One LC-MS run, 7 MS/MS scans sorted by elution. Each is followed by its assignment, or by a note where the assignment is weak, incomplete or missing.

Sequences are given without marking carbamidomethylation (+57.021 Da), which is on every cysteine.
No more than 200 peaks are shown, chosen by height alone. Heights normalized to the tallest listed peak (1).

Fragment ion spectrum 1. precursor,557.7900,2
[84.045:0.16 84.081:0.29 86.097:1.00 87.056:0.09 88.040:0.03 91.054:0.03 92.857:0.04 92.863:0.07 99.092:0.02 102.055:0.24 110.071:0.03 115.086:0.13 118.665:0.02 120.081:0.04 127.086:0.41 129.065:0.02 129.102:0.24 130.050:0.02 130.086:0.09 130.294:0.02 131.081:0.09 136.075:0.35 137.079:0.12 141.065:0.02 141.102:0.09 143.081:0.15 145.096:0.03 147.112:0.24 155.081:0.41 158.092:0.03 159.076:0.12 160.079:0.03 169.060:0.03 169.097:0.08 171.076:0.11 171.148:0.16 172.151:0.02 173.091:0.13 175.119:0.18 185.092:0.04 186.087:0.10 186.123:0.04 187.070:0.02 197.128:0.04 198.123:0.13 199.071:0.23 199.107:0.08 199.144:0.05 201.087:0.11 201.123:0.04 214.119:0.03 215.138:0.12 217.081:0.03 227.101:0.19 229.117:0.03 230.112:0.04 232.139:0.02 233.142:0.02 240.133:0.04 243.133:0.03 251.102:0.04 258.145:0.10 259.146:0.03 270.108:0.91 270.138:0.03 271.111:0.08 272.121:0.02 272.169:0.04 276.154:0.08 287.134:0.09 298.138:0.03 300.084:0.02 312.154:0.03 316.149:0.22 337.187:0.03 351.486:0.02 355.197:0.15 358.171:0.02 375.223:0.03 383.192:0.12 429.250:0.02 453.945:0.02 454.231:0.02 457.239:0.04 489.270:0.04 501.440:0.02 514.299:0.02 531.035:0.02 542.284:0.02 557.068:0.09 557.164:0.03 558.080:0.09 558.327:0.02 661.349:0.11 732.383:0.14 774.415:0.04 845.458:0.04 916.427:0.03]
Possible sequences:
1. (+26.02)-AGDLATANVEK (0.85)
Fragment matches:
y(1)	147.112
y(2)	276.154
y(3)	375.223
y(4)	489.270
y(6)	661.349
y(7)	732.383
b(2)	155.081
b(3)	270.108
b(4)	383.192
b(5)	454.231
y(1)-H2O	129.102
y(1)-NH3	130.086
y(2)-H2O	258.145
y(5)-H2O	542.284
a(2)	127.086
a(4)	355.197
int. AT-CO	145.096
int. AN-CO	158.092
int. AT	173.091
int. AN	186.087
int. NV-CO	186.123
int. DL-CO	201.123
int. NV	214.119
int. DL	229.117
int. TAN	287.134
int. ATAN	358.171
Imm-E-H2O	84.045
Imm-K-NH3	84.081
Imm-L/I	86.097
Imm-N	87.056
Imm-D	88.040
Imm-E	102.055
y(2)-H2O 13C	259.146
b(3) 13C	271.111

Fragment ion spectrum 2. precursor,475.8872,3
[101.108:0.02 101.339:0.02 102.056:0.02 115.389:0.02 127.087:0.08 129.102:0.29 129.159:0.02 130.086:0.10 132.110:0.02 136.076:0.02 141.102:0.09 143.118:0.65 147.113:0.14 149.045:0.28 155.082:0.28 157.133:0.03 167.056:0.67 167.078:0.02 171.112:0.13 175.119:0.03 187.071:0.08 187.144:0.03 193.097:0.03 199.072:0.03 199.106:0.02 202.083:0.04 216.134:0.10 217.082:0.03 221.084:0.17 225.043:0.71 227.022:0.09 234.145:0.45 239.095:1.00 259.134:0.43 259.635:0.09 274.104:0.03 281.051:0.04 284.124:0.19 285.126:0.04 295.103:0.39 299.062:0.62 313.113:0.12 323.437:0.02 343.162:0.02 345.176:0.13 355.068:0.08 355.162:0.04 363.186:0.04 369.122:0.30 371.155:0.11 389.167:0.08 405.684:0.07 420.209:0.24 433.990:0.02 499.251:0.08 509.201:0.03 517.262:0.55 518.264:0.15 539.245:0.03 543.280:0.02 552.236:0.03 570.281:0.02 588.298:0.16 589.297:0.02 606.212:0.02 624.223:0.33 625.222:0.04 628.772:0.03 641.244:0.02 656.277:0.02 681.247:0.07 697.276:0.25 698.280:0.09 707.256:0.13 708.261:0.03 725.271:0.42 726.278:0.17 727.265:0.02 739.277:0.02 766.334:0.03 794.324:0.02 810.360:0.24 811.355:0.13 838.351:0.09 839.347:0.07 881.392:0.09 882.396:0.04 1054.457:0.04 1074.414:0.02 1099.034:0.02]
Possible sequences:
1. GLSNDDTIAPGESK + a sodium ion in place of a proton (+21.982 Da) (site open) (0.90)
Fragment matches:
y(1)	147.113
y(2)	234.145
y(3)	363.186
y(4)	420.209
y(5)	517.262
y(5)++	259.134
y(6)	588.298
y(10)	1054.457
b(2)	171.112
b(5)	509.201
b(6)	624.223
b(7)	725.271
b(8)	838.351
y(1)-H2O	129.102
y(1)-NH3	130.086
y(2)-H2O	216.134
y(3)-H2O	345.176
y(5)-H2O	499.251
b(4)-NH3	355.162
b(6)-H2O	606.212
b(7)-H2O	707.256
a(2)	143.118
a(7)	697.276
a(8)	810.360
int. GES	274.104
int. PGE	284.124
int. PGES	371.155
Imm-K	101.108
Imm-E	102.056
y(5)++ 13C	259.635
int. PGE 13C	285.126
y(5) 13C	518.264
y(6) 13C	589.297
b(6) 13C	625.222
a(7) 13C	698.280
b(7)-H2O 13C	708.261
b(7) 13C	726.278
b(8) 13C	839.347

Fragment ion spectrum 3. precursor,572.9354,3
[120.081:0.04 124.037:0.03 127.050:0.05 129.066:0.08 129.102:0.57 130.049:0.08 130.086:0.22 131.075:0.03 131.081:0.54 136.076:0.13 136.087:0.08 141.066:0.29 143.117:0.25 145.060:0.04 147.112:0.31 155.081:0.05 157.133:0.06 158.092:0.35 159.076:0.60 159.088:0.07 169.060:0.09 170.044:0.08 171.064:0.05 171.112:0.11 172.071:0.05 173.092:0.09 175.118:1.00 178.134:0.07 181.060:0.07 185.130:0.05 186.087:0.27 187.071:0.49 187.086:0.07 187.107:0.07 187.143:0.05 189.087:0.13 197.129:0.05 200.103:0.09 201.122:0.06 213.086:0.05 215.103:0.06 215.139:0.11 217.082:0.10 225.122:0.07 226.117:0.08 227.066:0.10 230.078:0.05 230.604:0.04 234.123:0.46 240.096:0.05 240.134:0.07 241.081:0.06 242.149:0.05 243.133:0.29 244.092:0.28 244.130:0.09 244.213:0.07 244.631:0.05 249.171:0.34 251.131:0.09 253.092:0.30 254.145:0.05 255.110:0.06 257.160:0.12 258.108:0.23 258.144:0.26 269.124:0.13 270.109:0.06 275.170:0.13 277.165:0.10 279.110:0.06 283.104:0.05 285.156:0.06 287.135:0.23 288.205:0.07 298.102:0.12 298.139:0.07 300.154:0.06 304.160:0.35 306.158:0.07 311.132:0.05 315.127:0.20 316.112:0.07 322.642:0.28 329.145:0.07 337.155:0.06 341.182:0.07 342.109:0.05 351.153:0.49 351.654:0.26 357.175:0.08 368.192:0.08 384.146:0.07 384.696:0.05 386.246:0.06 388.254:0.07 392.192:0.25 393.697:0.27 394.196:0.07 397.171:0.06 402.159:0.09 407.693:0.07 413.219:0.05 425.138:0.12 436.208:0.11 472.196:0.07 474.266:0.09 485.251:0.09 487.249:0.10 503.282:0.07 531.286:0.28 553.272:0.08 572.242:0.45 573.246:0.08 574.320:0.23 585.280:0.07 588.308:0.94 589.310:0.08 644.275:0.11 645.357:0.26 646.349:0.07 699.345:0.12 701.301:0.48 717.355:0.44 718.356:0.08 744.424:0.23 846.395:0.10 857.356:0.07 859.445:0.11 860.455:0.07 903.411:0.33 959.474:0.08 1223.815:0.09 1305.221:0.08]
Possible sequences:
1. (+26.02)-IHDHDGLGEEGGGIER (0.90)
Fragment matches:
y(1)	175.118
y(2)	304.160
y(4)	474.266
y(5)	531.286
y(6)	588.308
y(7)	717.355
y(8)	846.395
y(9)	903.411
b(2)	277.165
b(3)	392.192
b(5)	644.275
b(5)++	322.642
b(6)	701.301
b(6)++	351.153
b(7)++	407.693
b(8)++	436.208
y(1)-NH3	158.092
y(2)-NH3	287.135
y(7)-H2O	699.345
a(2)	249.171
int. GGG	172.071
int. EGG	244.092
int. GGGI	285.156
int. GEE-H2O	298.102
int. LGE	300.154
int. GEE	316.112
int. GLGE	357.175
int. DHDG	425.138
b(6)++ 13C	351.654
y(6) 13C	589.310
y(7) 13C	718.356

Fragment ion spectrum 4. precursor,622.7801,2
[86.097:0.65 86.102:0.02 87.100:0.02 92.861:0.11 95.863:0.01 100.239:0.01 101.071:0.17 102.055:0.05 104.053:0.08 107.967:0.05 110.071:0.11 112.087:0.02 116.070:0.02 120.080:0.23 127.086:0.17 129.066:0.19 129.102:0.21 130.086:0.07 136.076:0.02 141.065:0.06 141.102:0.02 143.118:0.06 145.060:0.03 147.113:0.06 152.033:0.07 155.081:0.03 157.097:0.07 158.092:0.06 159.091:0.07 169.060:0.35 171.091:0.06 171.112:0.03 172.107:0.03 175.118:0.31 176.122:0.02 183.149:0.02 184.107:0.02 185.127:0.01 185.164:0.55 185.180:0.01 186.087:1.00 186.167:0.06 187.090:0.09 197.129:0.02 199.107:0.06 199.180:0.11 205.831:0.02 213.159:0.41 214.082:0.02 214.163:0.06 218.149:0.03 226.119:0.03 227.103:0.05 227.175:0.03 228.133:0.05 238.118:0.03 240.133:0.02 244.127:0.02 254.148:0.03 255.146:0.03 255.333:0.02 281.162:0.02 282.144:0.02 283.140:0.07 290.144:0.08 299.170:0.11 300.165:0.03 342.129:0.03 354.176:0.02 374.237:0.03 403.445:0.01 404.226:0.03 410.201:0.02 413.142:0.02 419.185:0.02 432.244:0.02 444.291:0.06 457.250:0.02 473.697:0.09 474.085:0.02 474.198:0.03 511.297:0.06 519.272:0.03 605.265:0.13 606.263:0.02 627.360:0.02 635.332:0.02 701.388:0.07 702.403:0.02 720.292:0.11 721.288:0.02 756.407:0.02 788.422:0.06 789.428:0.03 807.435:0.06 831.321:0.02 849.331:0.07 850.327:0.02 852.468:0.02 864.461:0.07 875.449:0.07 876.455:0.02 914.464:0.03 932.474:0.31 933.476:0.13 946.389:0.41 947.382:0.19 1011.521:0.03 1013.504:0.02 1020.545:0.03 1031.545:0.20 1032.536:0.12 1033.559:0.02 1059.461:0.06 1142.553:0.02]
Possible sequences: unassigned

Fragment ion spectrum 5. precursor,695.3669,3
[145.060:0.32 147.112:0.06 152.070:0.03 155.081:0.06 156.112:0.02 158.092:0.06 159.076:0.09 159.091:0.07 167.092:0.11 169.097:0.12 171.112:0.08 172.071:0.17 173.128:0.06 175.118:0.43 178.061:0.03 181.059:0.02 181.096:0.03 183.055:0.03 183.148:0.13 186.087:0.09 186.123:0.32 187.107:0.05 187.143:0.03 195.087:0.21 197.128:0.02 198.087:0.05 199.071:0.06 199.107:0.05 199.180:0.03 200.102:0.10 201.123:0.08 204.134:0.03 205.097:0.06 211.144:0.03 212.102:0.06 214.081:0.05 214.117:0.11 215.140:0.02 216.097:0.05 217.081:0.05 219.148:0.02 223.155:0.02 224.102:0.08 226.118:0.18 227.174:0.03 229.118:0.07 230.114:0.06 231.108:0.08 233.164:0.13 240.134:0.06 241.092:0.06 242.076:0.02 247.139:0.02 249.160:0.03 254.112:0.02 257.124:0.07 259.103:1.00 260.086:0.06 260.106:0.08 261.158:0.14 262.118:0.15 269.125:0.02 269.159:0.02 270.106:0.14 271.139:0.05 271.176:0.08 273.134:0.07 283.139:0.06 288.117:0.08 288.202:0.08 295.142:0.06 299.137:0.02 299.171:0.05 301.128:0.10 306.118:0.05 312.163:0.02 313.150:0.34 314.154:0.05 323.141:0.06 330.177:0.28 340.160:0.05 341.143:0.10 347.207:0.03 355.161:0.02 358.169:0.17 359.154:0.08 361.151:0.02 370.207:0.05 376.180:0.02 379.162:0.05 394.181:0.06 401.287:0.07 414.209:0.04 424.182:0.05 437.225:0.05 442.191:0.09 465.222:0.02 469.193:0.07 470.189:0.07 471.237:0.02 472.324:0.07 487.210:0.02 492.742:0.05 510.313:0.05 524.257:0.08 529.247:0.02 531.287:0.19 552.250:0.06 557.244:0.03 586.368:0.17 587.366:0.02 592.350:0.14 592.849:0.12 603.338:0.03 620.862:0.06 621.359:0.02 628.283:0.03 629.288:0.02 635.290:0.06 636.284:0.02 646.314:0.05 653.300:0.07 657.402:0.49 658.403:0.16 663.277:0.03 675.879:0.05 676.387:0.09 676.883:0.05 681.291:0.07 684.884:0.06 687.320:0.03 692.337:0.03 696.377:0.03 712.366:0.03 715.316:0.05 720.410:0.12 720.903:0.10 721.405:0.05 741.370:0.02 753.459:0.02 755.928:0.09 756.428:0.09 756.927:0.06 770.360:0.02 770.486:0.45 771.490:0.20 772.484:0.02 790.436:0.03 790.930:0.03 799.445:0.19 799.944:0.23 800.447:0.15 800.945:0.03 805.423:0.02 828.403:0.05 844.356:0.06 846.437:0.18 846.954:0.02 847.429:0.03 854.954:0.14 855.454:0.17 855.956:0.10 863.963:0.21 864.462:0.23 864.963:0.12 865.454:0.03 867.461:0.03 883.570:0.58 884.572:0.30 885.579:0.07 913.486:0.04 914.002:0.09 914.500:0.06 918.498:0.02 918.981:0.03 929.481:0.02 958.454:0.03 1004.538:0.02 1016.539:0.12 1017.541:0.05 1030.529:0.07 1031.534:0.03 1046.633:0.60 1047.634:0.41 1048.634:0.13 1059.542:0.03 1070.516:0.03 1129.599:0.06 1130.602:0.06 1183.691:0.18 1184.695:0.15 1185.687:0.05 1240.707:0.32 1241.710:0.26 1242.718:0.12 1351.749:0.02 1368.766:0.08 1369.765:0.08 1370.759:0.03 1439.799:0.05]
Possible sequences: not identified

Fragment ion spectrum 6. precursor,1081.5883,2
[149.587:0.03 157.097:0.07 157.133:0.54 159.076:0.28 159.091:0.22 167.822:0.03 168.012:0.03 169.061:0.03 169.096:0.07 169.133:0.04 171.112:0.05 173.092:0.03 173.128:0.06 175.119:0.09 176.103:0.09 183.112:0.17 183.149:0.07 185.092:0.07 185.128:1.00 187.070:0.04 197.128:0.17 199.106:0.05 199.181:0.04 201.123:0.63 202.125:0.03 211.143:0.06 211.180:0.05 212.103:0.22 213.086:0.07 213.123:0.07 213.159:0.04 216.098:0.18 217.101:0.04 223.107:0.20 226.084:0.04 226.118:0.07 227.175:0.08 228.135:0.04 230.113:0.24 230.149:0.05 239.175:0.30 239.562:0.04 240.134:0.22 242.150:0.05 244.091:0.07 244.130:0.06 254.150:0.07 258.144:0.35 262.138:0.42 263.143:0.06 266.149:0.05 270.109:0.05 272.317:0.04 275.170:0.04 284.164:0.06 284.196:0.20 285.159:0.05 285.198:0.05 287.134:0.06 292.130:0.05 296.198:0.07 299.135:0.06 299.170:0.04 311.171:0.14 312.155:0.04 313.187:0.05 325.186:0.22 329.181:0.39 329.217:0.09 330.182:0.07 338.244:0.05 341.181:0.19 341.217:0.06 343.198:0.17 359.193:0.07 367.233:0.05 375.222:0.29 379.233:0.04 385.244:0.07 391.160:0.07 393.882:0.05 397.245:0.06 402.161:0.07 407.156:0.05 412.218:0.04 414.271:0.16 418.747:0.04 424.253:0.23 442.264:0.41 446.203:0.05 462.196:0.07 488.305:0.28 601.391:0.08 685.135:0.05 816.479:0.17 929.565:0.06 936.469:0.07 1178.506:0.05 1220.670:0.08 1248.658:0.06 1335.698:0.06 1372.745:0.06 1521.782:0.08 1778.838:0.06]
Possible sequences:
1. ALVTGVTGQDGAYLSQLLLDK (0.75)
Fragment matches:
y(2)	262.138
y(3)	375.222
y(4)	488.305
y(5)	601.391
y(7)	816.479
y(8)	929.565
y(11)	1220.670
y(12)	1335.698
b(2)	185.128
b(3)	284.196
b(4)	385.244
b(5)	442.264
y(2)-H2O	244.130
b(4)-H2O	367.233
b(5)-H2O	424.253
a(2)	157.133
a(5)	414.271
int. VTG-H2O	240.134
int. DGA	244.091
int. VTG	258.144
int. TGQ	287.134
int. GAY	292.130
int. LSQ-H2O	311.171
int. LSQ	329.181
int. TGVT	359.193
int. TGQD	402.161
int. DGAY	407.156
y(2) 13C	263.143
b(3) 13C	285.198
int. LSQ 13C	330.182

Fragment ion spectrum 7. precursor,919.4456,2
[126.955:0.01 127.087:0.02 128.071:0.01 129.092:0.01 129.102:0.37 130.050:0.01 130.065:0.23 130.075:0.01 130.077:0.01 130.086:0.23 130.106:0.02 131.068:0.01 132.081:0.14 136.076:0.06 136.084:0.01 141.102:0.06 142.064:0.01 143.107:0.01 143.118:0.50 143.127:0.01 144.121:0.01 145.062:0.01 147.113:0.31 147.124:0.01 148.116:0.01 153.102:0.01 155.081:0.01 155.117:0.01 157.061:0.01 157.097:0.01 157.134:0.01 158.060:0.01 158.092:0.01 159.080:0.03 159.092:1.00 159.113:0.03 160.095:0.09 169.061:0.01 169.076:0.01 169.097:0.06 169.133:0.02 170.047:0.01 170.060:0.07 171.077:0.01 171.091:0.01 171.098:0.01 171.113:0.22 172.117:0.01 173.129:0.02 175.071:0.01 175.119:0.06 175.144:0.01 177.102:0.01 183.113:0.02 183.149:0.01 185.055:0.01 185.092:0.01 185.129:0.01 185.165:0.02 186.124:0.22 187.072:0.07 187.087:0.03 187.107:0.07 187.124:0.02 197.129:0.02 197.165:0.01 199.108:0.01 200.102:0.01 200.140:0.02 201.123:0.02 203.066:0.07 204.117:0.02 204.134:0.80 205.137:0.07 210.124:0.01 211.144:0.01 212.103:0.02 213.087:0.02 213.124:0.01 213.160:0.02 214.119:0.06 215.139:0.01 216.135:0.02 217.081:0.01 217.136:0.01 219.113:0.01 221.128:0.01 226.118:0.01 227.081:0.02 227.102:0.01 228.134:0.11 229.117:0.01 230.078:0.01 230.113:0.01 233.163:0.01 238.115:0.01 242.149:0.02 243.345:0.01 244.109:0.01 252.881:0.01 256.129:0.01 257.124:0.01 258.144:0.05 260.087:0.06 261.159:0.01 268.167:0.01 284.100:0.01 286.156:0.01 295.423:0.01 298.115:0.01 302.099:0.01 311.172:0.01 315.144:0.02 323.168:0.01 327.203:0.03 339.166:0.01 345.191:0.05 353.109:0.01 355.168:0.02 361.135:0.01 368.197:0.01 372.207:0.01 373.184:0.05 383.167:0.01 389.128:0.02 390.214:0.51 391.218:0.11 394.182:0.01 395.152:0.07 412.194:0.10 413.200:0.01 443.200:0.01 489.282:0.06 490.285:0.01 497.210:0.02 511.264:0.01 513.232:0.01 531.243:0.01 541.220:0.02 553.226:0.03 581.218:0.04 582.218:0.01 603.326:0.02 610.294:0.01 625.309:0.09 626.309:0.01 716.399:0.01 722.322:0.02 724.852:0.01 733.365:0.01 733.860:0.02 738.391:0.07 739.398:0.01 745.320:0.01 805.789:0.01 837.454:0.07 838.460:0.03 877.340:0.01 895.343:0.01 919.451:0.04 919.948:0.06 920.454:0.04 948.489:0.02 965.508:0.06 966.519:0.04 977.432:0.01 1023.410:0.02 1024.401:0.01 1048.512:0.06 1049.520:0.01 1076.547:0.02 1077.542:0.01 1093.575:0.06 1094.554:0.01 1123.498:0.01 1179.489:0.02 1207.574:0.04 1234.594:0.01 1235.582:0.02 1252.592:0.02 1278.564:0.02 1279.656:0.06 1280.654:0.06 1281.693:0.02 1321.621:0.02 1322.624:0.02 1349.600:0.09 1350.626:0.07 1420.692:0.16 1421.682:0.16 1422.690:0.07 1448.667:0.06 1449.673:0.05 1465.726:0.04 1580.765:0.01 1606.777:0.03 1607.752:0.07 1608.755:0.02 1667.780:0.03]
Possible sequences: not identified

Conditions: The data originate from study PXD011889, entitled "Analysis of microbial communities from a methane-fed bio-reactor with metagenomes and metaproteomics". Sample conditions: organism: bioreactor microbial community (Methylocystis, Pseudoxanthomonas, Meiothermus); treatment: methane with selenate as electron acceptor. Protease for the digest: trypsin. Instrument = Q Exactive Plus; fragmentation = HCD.